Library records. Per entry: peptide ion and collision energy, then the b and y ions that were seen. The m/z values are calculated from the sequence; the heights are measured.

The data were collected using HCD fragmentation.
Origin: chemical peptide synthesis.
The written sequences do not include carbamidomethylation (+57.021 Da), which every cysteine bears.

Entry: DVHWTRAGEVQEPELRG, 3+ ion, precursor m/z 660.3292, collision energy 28
345.224	18	y3
352.162	33	b3
398.198	2	b6 2+
414.714	3	y7 2+
433.717	3	b7 2+
474.267	2	y4
526.749	14	b9 2+
538.241	3	b4
571.320	37	y5
576.283	7	b10 2+
640.313	13	b11 2+
670.849	4	y12 2+
700.362	12	y6
704.834	19	b12 2+
721.373	34	y13 2+
814.413	100	y14 2+
817.882	3	b14 2+
828.421	11	y7
866.427	5	b7
882.942	16	y15 2+
927.489	5	y8
1052.491	3	b9
1151.559	3	b10

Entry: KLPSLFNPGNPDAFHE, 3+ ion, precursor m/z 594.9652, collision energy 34
148.060	43	y1
242.186	20	b2
270.181	2	b5 2+
285.119	80	y2
339.239	2	b3
343.715	1	b6 2+
358.156	61	y6 2+
400.737	6	b7 2+
415.177	4	y7 2+
426.271	4	b4
432.188	20	y3
449.263	2	b8 2+
477.774	2	b9 2+
492.215	29	y9 2+
503.225	25	y4
539.355	23	b5
583.322	2	b11 2+
618.252	18	y5
686.424	18	b6
715.305	100	y6
800.466	44	b7
818.418	1	b15 2+
829.348	17	y7
886.369	12	y8
954.541	9	b9
983.422	18	y9
1068.584	5	b10

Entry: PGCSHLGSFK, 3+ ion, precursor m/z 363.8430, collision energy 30
147.113	77	y1
155.081	25	b2
270.105	48	b5 2+
294.181	34	y2
315.112	15	b3
326.647	12	b6 2+
344.692	19	y6 2+
355.158	12	b7 2+
381.213	18	y3
388.208	21	y7 2+
398.674	26	b8 2+
402.144	8	b4
438.235	100	y4
468.224	21	y8 2+
496.735	70	y9 2+
539.203	66	b5
551.319	59	y5
652.287	4	b6
688.378	19	y6
709.309	4	b7
775.410	36	y7
796.341	6	b8

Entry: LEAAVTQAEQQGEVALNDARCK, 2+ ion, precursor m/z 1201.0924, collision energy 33
243.134	38	b2
314.171	83	b3
385.208	75	b4
463.245	13	y3
484.277	24	b5
534.282	100	y4
585.324	14	b6
649.309	29	y5
713.383	13	b7
763.352	49	y6
784.420	12	b8
876.436	46	y7
913.463	11	b9
947.473	92	y8
959.458	35	y17 2+
1008.992	10	y18 2+
1044.511	14	y19 2+
1046.541	42	y9
1080.029	23	y20 2+
1169.580	17	b11
1175.584	23	y10
1232.605	99	y11
1360.664	53	y12
1488.722	38	y13
1617.765	62	y14
1688.802	52	y15
1816.861	22	y16
1917.908	38	y17

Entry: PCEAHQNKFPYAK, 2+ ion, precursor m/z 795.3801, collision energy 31
147.113	14	y1
218.150	28	y2
258.091	26	b2
381.213	12	y3
387.133	23	b3
458.170	20	b4
478.266	100	y4
483.217	4	b8 2+
556.751	15	b9 2+
566.799	5	y9 2+
595.229	25	b5
602.317	6	y10 2+
605.277	9	b10 2+
625.334	21	y5
666.838	7	y11 2+
686.809	16	b11 2+
722.327	31	b12 2+
723.288	18	b6
746.854	27	y12 2+
753.429	7	y6
837.331	13	b7
867.472	18	y7
965.426	19	b8
995.531	18	y8
1112.494	24	b9
1132.590	20	y9
1203.627	12	y10
1209.547	1	b10
1332.670	10	y11
1372.610	6	b11
1443.647	2	b12
1492.700	2	y12

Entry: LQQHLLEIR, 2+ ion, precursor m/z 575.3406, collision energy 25
175.119	22	y1
242.150	70	b2
288.203	80	y2
370.208	26	b3
390.740	11	y6 2+
417.246	22	y3
431.743	1	b7 2+
454.769	42	y7 2+
507.267	18	b4
518.799	33	y8 2+
530.330	45	y4
620.352	28	b5
643.414	43	y5
733.436	17	b6
780.473	73	y6
862.478	50	b7
908.531	100	y7
975.562	10	b8
1036.590	2	y8

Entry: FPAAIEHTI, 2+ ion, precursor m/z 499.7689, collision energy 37
132.102	14	y1
233.150	55	y2
245.128	62	b2
316.166	23	b3
370.208	100	y3
383.698	7	b7 2+
387.203	15	b4
426.235	31	y8 2+
499.251	39	y4
500.287	7	b5
612.335	22	y5
629.329	14	b6
683.372	59	y6
754.409	84	y7
851.462	16	y8

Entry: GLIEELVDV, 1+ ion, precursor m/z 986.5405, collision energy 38
171.113	63	b2
233.113	20	y2
284.197	100	b3
413.239	79	b4
542.282	51	b5